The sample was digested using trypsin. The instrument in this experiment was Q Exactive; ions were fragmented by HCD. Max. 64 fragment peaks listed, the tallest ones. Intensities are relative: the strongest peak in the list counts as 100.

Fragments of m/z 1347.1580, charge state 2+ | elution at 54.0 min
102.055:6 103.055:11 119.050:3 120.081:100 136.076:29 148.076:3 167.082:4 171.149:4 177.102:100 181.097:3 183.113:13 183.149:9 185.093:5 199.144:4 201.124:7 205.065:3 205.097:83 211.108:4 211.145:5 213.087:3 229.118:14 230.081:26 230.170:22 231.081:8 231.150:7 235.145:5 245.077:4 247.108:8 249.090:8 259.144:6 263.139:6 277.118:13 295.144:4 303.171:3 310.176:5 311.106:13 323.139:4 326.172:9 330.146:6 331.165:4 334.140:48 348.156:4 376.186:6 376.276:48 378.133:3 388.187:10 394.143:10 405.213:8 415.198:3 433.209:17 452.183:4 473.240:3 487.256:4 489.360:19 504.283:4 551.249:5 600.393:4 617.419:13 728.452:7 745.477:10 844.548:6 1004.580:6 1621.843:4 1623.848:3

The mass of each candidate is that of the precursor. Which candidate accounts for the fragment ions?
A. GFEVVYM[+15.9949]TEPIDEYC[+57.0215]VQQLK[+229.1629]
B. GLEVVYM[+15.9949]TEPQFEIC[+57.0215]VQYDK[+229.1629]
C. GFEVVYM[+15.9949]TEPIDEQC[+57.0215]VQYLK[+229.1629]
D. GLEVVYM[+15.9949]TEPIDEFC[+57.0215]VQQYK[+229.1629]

A
The b and y ions that match come to 10 for A, 1 for B, 6 for C and 1 for D.

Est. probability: 98%
Assignments: y1 376.276 | y2 489.360 | y3 617.419 | y4 745.477 | y5 844.548 | y6 1004.580 | y11 1621.843 | b2 205.097 | b3 334.140 | b4 433.209 | y3-NH3 600.393 | y4-NH3 728.452 | b4-H2O 415.198 | a2 177.102 | a4 405.213 | internal-VV-CO 171.149 | internal-PI-CO 183.149 | internal-VV 199.144 | internal-EV-CO 201.124 | internal-EV-H2O 211.108 | internal-PI 211.145 | internal-EV 229.118 | internal-M[+15.9949]T-H2O 231.081 | internal-VY-CO 235.145 | internal-DE 245.077 | internal-M[+15.9949]T 249.090 | internal-VY 263.139 | internal-FE 277.118 | internal-YM[+15.9949] 311.106 | internal-PID 326.172 | internal-FEV 376.186 | internal-M[+15.9949]TE 378.133 | imm(E) 102.055 | imm(F) 120.081 | imm(Y) 136.076 | tag ion 230.170